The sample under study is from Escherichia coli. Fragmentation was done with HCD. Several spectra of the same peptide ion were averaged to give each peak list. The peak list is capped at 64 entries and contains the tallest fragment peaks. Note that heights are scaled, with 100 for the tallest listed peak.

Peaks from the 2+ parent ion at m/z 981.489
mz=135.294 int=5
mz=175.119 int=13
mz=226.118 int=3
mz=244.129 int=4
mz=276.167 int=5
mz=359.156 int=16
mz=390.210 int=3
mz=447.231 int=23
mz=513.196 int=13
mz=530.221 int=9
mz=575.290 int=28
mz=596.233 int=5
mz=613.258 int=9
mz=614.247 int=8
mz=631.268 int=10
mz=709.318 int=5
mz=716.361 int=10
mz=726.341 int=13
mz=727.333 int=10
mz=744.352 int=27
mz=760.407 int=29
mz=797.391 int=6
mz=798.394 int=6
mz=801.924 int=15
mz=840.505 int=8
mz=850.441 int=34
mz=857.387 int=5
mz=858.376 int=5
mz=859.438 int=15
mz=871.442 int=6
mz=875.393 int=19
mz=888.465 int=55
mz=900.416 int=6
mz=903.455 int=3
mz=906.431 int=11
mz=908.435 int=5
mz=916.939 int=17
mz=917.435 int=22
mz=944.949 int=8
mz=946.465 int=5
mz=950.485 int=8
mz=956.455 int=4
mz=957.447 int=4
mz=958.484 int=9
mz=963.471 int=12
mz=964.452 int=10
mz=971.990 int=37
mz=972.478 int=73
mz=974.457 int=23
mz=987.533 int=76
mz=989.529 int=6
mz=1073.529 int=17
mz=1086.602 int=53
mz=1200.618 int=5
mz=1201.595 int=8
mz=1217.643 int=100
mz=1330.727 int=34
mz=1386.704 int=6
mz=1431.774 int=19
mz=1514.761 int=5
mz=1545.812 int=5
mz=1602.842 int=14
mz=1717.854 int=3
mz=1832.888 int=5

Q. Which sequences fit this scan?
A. KDDGNTIMVVQK(cm)QGNTR (very high)

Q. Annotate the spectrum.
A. y1 (175.119), b2-18 (226.118), b2 (244.129), y2 (276.167), b3 (359.156), y3 (390.210), y4 (447.231), b5-17 (513.196), b5 (530.221), y5 (575.290), b6-18 (613.258), b6-17 (614.247), b6 (631.268), a7 (716.361), b7-18 (726.341), b7-17 (727.333), b7 (744.352), b8-18 (857.387), y7-18 (871.442), b8 (875.393), y16-18^2 (908.435), y16^2 (917.435), a9 (946.465), b9-18 (956.455), b9-18+i (957.447), p-18^2 (972.478), b9 (974.457), b10 (1073.529), y10-18 (1200.618), b11 (1201.595)

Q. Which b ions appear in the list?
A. b2, b3, b5, b6, b7, b8, b9, b10 and b11.

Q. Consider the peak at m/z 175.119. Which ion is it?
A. At m/z 175.119 the ion is y1, which denotes the last residue (R), charge 1+.

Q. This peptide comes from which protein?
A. Outer membrane lipoprotein SlyB (slyB, P0A905), residues 118 to 134.